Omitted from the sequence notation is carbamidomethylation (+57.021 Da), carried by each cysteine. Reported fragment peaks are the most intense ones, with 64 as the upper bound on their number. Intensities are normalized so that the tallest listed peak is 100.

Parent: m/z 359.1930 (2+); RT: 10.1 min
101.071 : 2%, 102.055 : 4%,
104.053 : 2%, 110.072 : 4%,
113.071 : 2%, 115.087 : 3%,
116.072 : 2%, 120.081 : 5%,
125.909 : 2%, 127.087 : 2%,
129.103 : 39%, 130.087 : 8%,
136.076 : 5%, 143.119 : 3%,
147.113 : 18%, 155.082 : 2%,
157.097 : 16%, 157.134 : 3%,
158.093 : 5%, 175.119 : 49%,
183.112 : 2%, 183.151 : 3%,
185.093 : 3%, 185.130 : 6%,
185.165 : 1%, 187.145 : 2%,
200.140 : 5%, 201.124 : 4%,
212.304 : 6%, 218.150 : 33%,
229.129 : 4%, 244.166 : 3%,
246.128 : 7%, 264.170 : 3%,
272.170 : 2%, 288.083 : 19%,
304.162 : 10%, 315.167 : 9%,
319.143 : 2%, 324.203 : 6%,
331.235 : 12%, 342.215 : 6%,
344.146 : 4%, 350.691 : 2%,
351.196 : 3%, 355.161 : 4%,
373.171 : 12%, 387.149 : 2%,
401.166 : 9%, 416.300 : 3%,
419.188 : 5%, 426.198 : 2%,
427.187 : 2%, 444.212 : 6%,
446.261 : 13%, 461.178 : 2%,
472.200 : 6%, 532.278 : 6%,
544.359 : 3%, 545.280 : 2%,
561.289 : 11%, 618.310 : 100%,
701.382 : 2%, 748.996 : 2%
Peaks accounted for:
y1 +K: 147.113
y2 +A: 218.150
y3 +I: 331.235
y4 +D: 446.261
y5 +D: 561.289
y6 +G: 618.310
b2 +VG: 157.097
b4 +DD: 387.149
y1-NH3: 130.087
y2-H2O: 200.140
y2-NH3: 201.124
a2: 129.103
internal IA-CO: 157.134
internal IA: 185.130
internal GDD: 288.083
internal DDI: 344.146
internal GDDI: 401.166
Proposed sequence: VGDDIAK (almost certain)
Modified residues: none
Molecular formula: C30H52N8O12
Bond coverage: 6 of 6
Protein: Large ribosomal subunit protein uL11 (RPL12, P30050)

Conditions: In terms of species, the sample is from Homo sapiens. Sample conditions: treatment: anti-DDX4 immunoprecipitation; extract: immunoprecipitate. The sample was digested using trypsin. Fragmentation was carried out by HCD, with LTQ Orbitrap Elite as the instrument.